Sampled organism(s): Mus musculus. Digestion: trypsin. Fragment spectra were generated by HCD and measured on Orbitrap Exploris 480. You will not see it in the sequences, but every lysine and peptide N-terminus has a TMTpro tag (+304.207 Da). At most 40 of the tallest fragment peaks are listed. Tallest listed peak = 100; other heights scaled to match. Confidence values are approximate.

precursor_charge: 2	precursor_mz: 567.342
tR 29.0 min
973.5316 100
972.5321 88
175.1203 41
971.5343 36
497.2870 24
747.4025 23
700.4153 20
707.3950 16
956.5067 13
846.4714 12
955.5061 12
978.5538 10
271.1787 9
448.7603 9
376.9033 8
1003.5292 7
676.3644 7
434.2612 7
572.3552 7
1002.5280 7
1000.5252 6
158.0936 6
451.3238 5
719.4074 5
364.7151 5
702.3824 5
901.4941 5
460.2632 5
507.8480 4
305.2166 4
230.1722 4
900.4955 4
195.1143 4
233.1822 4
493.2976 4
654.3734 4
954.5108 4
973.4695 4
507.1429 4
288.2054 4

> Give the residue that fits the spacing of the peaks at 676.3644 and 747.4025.
The match is alanine (A): gap 71.0381, residue mass 71.0371.

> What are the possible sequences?
* EQGGAVLR	90%

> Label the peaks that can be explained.
158.0936 y1-NH3+; 175.1203 y1+; 271.1787 y2-NH3+; 288.2054 y2+; 305.2166 whole tag; 434.2612 b1+; 572.3552 y6+; 676.3644 b4+; 700.4153 y7+; 719.4074 a5+; 747.4025 b5+; 846.4714 b6+

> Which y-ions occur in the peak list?
y1, y2, y6 and y7.

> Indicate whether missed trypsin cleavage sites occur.
No, none.

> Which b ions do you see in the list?
b1, b4, b5 and b6.

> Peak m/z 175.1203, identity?
The m/z 175.1203 peak is y1+, meaning the last residue (R), charge 1+.